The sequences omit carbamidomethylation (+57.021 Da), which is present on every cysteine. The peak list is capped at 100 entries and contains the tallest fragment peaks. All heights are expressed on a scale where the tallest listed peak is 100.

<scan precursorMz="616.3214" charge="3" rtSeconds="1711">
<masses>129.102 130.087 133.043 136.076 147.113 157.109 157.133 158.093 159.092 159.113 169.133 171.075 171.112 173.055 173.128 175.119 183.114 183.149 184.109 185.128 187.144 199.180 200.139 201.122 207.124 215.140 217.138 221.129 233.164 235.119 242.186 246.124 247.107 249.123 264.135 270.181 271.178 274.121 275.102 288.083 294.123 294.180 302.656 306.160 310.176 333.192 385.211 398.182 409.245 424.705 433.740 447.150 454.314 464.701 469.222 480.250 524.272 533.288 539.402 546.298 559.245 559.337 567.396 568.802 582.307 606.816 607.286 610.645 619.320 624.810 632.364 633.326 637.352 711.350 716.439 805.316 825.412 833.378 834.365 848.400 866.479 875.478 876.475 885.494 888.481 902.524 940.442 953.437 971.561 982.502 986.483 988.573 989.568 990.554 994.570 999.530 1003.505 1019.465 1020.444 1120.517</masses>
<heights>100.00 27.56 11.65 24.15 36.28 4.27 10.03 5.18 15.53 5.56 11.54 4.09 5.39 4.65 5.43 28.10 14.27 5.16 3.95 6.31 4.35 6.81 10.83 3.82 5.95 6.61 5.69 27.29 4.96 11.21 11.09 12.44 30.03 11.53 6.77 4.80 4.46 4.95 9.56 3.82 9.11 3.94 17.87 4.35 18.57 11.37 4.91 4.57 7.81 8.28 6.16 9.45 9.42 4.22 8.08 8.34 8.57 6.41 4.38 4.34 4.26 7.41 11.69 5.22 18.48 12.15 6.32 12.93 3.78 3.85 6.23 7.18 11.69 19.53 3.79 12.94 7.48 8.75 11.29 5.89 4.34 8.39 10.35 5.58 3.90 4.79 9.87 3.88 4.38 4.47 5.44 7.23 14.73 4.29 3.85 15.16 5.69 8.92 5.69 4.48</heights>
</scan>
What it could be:
1) RILALCTGNHELYMR, probability 99%
Chemical formula: C79H131N25O22S2
Precursor error: +4.4 ppm
Explained intensity: 24%
Observed mass: 1845.942 Da
Stretches of unproven order: R1-A4
Marked peaks: y1 = 175.119, y2 = 306.160, y3 = 469.222, y3^2 = 235.119, y4 = 582.307, y5 = 711.350, y6 = 848.400, y6^2 = 424.705, y8 = 1019.465, y9 = 1120.517, b4 = 454.314, b5 = 567.396, b8 = 885.494, b9 = 999.530, b10^2 = 568.802, b11^2 = 633.326, y1-18 = 157.109, y1-17 = 158.093, b9-17 = 982.502, b11-17^2 = 624.810, a5 = 539.402, precursor-17^3 = 610.645, imm C(cam) = 133.043, imm Y = 136.076

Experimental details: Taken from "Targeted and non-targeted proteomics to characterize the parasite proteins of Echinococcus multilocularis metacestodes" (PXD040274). The sample was sourced from Echinococcus multilocularis. Experimental condition: material: metacestode vesicle tissue; method: nanoLC C18, Q Exactive, data-dependent label-free. Digestion enzyme: trypsin. The fragments were produced by HCD.